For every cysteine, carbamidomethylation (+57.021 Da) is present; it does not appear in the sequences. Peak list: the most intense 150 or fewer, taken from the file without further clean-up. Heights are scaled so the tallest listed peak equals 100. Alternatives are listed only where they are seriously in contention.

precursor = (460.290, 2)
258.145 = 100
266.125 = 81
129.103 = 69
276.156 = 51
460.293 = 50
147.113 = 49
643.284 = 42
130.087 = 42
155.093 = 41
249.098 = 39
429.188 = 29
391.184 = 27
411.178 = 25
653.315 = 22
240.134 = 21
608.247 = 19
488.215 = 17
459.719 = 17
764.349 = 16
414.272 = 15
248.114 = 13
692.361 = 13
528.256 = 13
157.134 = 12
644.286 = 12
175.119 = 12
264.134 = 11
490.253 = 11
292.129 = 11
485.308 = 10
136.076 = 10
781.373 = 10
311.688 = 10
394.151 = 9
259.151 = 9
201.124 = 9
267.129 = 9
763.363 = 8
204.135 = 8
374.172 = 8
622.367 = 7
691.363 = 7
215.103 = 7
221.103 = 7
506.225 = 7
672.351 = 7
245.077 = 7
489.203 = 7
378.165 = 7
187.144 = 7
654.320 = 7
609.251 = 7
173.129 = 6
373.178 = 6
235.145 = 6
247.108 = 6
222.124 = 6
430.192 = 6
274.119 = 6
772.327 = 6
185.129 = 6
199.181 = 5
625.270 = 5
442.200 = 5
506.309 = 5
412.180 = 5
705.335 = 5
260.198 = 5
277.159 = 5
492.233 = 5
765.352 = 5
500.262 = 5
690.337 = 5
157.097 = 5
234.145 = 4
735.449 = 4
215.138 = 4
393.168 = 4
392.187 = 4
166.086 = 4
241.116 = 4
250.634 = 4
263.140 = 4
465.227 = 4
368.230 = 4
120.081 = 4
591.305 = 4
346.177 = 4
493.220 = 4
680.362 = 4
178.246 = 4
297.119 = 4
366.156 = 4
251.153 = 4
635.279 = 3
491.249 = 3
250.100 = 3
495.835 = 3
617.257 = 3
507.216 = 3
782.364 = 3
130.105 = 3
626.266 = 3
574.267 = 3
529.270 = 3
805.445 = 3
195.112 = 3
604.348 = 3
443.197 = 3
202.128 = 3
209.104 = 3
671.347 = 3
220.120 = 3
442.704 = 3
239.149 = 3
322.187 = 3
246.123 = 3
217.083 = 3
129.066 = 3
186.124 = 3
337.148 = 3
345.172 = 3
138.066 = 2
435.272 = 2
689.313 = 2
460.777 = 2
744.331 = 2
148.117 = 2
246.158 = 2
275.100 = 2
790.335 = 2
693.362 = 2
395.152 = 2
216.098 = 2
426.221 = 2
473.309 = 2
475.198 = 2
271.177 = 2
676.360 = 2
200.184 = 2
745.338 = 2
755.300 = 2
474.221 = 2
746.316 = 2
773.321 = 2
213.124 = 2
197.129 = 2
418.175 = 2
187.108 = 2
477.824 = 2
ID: AIIHAPIGK, 0.80
Neutral mass: 918.565 Da
Matched peaks:
* 129.10 = y1-H2O
* 130.09 = y1-NH3
* 130.11 = y1-H2O isotope
* 147.11 = y1
* 148.12 = y1 isotope
* 157.13 = a2
* 185.13 = b2
* 186.12 = y2-H2O
* 187.11 = y2-NH3
* 204.14 = y2
* 311.69 = y6++
* 368.23 = y7++
* 414.27 = y4
* 435.27 = b4
* 460.29 = prec++
* 485.31 = y5
* 506.31 = b5
* 622.37 = y6
* 735.45 = y7

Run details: Sample organism: Moorella thermoacetica ATCC 39073. Proteomics of the Moorella thermoacetica-CdS photosynthetic biohybrid system, aiming to clarify electron transport, CO2 fixation and energy production. Recorded for this sample: strain: ATCC 39073. Enzyme used for proteolysis: trypsin. The peptide ions were fragmented by HCD; the mass spectrometer was Orbitrap Fusion Lumos.